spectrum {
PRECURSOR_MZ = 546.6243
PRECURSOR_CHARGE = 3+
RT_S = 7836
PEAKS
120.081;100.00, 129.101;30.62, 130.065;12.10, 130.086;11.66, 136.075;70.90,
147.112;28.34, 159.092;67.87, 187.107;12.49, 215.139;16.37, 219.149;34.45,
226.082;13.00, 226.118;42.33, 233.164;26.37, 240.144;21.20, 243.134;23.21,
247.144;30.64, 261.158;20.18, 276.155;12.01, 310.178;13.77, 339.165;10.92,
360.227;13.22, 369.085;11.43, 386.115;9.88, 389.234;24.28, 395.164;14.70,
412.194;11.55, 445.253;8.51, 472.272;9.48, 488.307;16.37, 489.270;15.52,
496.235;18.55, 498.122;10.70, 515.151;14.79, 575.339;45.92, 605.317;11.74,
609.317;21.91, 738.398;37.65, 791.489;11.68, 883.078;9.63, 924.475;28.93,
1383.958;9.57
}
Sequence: VFLEPQWYSVLEK (secure)
Calculated mass: 1636.8501 Da | Share of listed intensity explained: 76% | Cleavages seen: 10 of 12 | Taxon: Homo sapiens
Fragment ions: 120.081 (F immonium); 129.101 (y1-H2O); 130.086 (y1-NH3); 136.075 (Y immonium); 147.112 (y1); 159.092 (W immonium); 187.107 (SV internal); 215.139 (LE-CO internal); 219.149 (a2); 226.118 (PQ internal); 233.164 (FL-CO internal); 243.134 (LE internal); 247.144 (b2); 261.158 (FL internal); 276.155 (y2); 360.227 (b3); 389.234 (y3); 412.194 (PQW internal); 488.307 (y4); 489.270 (b4); 575.339 (y5); 738.398 (y6); 924.475 (y7)

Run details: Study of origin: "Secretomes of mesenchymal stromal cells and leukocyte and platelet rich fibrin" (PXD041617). The sample was prepared from Homo sapiens. Sample conditions: material: L-PRF conditioned medium; extract: conditioned medium, 3 kDa ultrafiltration. The digest was prepared with trypsin. Spectra were recorded on LTQ Orbitrap Elite using HCD fragmentation.